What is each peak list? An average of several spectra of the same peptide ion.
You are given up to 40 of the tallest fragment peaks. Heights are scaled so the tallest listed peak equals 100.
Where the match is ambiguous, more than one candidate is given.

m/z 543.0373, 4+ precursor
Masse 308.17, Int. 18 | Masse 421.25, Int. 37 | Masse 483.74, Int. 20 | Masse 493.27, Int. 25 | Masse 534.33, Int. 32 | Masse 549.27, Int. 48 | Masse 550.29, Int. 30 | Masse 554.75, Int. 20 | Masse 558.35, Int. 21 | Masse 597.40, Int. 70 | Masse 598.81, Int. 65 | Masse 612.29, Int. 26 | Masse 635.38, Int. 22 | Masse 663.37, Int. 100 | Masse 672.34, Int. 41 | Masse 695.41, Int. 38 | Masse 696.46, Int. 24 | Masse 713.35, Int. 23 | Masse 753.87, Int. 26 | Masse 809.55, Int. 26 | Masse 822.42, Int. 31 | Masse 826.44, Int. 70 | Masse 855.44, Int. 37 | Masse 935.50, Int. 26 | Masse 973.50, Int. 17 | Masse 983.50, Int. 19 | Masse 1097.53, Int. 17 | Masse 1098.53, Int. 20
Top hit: GLHLLEYFVNQC[+57.0215]HQLGIK, probability 0.99
Modifications: carbamidomethylation on C12 | Elemental formula: C99H153N27O26S | Monoisotopic mass: 2168.1201 Da | Order not fixed by the main ion series: G1-H3, Q14-K18
Peak assignments:
308.17 b3
421.25 b4
483.74 y8-17^2
493.27 HLLE internal
534.33 b5
549.27 y9^2
558.35 y5
598.81 y10^2
635.38 a6
663.37 b6
672.34 y11^2
695.41 y6
753.87 y12^2
826.44 b7
855.44 y7
973.50 b8
983.50 y8
1097.53 y9
1098.53 y9 iso1

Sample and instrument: The sample analysed here came from Zea mays. Note that fragmentation was by CID.